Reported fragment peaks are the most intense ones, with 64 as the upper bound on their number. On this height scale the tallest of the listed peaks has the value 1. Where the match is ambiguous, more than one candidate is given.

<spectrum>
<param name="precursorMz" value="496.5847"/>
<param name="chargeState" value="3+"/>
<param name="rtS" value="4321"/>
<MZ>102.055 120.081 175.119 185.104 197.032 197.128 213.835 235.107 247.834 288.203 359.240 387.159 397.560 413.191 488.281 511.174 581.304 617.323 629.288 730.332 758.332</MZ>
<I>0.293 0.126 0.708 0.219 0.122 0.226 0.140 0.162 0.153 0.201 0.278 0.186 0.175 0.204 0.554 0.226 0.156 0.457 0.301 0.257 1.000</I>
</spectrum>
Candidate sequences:
1) DDRIEELEEALR | 0.99
Chemical formula: C61H102N18O25 | Monoisotopic mass: 1486.7264 Da | Precursor mass error: +4.0 ppm | Bond coverage: 8 of 11 | Protein match: ELKS/Rab6-interacting/CAST family member 1 (ERC1, Q8IUD2) | Species: Homo sapiens | Precursor neutral mass: 1486.732 Da | Order taken from the database: D1-R3, I4-E5
Assigned peaks: {"102.055": "Imm-E", "175.119": "y1", "288.203": "y2", "359.240": "y3", "387.159": "b3", "488.281": "y4", "617.323": "y5", "629.288": "b5", "730.332": "a6", "758.332": "b6"}

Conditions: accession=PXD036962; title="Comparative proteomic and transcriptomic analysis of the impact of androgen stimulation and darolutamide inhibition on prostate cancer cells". Taxon: Homo sapiens. Experimental condition: strain: VCaP; material: prostate cancer cell line. Enzyme used for proteolysis: trypsin. Fragment spectra were generated by HCD and measured on Q Exactive Plus.